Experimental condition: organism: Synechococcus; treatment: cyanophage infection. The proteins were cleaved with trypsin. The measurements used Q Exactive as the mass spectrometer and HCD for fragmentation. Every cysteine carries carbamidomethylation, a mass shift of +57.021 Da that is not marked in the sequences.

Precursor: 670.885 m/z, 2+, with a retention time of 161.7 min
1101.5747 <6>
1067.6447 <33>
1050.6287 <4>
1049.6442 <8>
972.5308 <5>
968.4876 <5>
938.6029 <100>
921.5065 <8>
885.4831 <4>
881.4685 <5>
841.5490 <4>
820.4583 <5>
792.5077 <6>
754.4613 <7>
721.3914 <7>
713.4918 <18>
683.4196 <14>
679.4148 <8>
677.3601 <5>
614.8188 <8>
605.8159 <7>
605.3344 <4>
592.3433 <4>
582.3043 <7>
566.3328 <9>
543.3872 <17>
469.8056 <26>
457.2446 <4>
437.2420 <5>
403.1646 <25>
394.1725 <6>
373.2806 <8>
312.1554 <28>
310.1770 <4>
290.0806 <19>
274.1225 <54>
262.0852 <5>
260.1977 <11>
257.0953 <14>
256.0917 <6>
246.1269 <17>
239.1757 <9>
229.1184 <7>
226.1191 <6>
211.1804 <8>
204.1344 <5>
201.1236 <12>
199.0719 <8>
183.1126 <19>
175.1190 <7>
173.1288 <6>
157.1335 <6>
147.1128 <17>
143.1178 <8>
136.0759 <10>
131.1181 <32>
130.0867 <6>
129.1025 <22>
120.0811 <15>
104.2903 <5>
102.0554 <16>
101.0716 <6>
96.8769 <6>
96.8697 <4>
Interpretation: LCEPQGLGIIIK (confidence 0.99)
Calculated monoisotopic mass: 1339.7534 Da
Backbone bonds with an ion: 8 of 11
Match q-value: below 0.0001
Measured neutral mass: 1339.755 Da
Residues the ladder does not order: L1-C2, G6-L7, G8-I9
Interpreted peaks:
1101.5747 <6> unassigned
1067.6447 <33> y10
1050.6287 <4> y10-NH3
1049.6442 <8> y10-H2O
972.5308 <5> unassigned
968.4876 <5> b9
938.6029 <100> y9
921.5065 <8> unassigned
885.4831 <4> unassigned
881.4685 <5> unassigned
841.5490 <4> y8
820.4583 <5> unassigned
792.5077 <6> unassigned
754.4613 <7> unassigned
721.3914 <7> unassigned
713.4918 <18> y7
683.4196 <14> unassigned
679.4148 <8> unassigned
677.3601 <5> unassigned
614.8188 <8> unassigned
605.8159 <7> unassigned
605.3344 <4> y11-H2O^2
592.3433 <4> unassigned
582.3043 <7> unassigned
566.3328 <9> internal-PQGLGI
543.3872 <17> y5
469.8056 <26> y9^2
457.2446 <4> unassigned
437.2420 <5> unassigned
403.1646 <25> b3
394.1725 <6> unassigned
373.2806 <8> y3
312.1554 <28> unassigned
310.1770 <4> unassigned
290.0806 <19> internal-CE
274.1225 <54> b2
262.0852 <5> internal-CE-CO
260.1977 <11> y2
257.0953 <14> unassigned
256.0917 <6> unassigned
246.1269 <17> a2
239.1757 <9> unassigned
229.1184 <7> unassigned
226.1191 <6> internal-PQ
211.1804 <8> unassigned
204.1344 <5> unassigned
201.1236 <12> unassigned
199.0719 <8> unassigned
183.1126 <19> unassigned
175.1190 <7> unassigned
173.1288 <6> unassigned
157.1335 <6> unassigned
147.1128 <17> y1
143.1178 <8> unassigned
136.0759 <10> unassigned
131.1181 <32> unassigned
130.0867 <6> y1-NH3
129.1025 <22> y1-H2O
120.0811 <15> unassigned
104.2903 <5> unassigned
102.0554 <16> Imm-E
101.0716 <6> Imm-Q
96.8769 <6> unassigned
96.8697 <4> unassigned